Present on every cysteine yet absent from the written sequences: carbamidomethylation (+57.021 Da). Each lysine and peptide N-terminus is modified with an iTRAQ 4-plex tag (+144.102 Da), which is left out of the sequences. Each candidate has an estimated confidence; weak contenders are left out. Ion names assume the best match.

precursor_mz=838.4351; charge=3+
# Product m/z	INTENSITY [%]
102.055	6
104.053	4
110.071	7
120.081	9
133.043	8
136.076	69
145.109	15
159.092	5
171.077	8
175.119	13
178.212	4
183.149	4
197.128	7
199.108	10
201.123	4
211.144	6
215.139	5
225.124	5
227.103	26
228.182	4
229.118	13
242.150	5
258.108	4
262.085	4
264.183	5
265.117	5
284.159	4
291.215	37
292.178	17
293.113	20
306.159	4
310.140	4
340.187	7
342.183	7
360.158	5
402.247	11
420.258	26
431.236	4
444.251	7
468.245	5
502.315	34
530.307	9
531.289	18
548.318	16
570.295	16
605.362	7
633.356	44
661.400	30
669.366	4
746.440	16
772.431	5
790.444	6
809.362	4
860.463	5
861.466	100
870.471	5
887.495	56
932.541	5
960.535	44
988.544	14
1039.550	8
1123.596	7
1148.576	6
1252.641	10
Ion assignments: y1 291.22; y2 420.26; y3 548.32; y4 661.40; y5 790.44; y6 887.50; y6^2 444.25; y7 988.54; y8 1148.58; b1 292.18; b3 502.32; b4 633.36; b5 746.44; b6 861.47; b7 960.54; b8 1123.60; b9 1252.64; y2-H2O 402.25; y3-H2O 530.31; y3-NH3 531.29; y5-H2O 772.43; y6-NH3 870.47; a1 264.18; a4 605.36; a7 932.54; internal PL-CO 183.15; internal TP 199.11; internal LD-CO 201.12; internal PL 211.14; internal PE 227.10; internal LD 229.12; internal LQ 242.15; internal QE 258.11; internal CT 262.09; internal YE-CO 265.12; internal YE 293.11; internal PEL 340.19; internal PLM 342.18; internal MLD 360.16; internal PELQ 468.25; internal PLMLD 570.30; internal PLMLDV 669.37; imm(E) 102.06; imm(M) 104.05; imm(F) 120.08; imm(C(cam)) 133.04; imm(Y) 136.08; whole tag 145.11
Possible sequences: {"FPLMLDVYELCTPELQEK": "99%"}
Precursor error: -0.1 ppm; Intensity explained: 90%; Backbone bonds with an ion: 16 of 17; Organism: Mus musculus; Measured neutral mass: 2512.283 Da

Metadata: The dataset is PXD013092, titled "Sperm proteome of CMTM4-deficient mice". organism=Mus musculus. Experimental condition: material: sperm; itraq mix: Cmtm4 knockout and wild type. The protein sample was treated with trypsin for digestion. For these measurements the instrument was Q Exactive.